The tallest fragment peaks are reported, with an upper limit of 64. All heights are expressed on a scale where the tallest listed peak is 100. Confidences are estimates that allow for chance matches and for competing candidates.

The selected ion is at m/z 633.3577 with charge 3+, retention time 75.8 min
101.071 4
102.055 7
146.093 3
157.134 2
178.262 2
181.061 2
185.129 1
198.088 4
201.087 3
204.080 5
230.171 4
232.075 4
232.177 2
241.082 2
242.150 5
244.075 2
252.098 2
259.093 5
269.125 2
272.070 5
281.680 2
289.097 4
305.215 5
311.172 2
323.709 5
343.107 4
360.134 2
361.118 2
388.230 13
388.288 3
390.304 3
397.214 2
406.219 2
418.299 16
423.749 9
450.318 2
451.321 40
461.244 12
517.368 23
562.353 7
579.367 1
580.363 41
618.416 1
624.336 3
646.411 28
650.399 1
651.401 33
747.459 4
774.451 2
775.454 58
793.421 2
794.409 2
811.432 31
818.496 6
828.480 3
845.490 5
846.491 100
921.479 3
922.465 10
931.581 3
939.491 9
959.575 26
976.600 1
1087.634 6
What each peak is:
451.321	y1 +K[TMTpro]
580.363	y2 +E
651.401	y3 +A
811.432	y4 +C[Carbamidomethyl]
406.219	y4++
939.491	y5 +Q
418.299	b1 +[TMTpro]-L
517.368	b2 +V
646.411	b3 +E
775.454	b4 +E
846.491	b5 +A
959.575	b6 +I
1087.634	b7 +Q
562.353	y2-H2O
281.680	y2-H2O++
793.421	y4-H2O
794.409	y4-NH3
397.214	y4-H2O++
921.479	y5-H2O
922.465	y5-NH3
461.244	y5-H2O++
828.480	b5-H2O
390.304	a1
618.416	a3
747.459	a4
818.496	a5
931.581	a6
157.134	int(AI-CO)
185.129	int(AI)
201.087	int(EA)
204.080	int(C[Carbamidomethyl]A-CO)
232.075	int(C[Carbamidomethyl]A)
241.082	int(EE-H2O)
242.150	int(IQ)
259.093	int(EE)
289.097	int(QC[Carbamidomethyl])
343.107	int(C[Carbamidomethyl]AE-H2O)
360.134	int(QC[Carbamidomethyl]A)
361.118	int(C[Carbamidomethyl]AE)
101.071	Q immonium
102.055	E immonium
305.215	cleaved tag
Top hit: [TMTpro]-LVEEAIQC[Carbamidomethyl]AEK[TMTpro] (99%)
PTMs: a TMTpro tag on the N-terminus, carbamidomethylation on C8 and a TMTpro tag on K11 | Molecular formula: C70[13C]14H142N16[15N]4O26S | Precursor mass error: +1.9 ppm | Matched intensity: 88% | Bond coverage: 10 of 10 | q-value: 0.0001

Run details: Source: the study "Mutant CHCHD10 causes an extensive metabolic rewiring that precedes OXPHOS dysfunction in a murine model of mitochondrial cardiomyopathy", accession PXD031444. organism=Mus musculus. Experimental condition: material: heart. Protease used: trypsin. Instrument used: Orbitrap Fusion Lumos. Fragmentation used: HCD.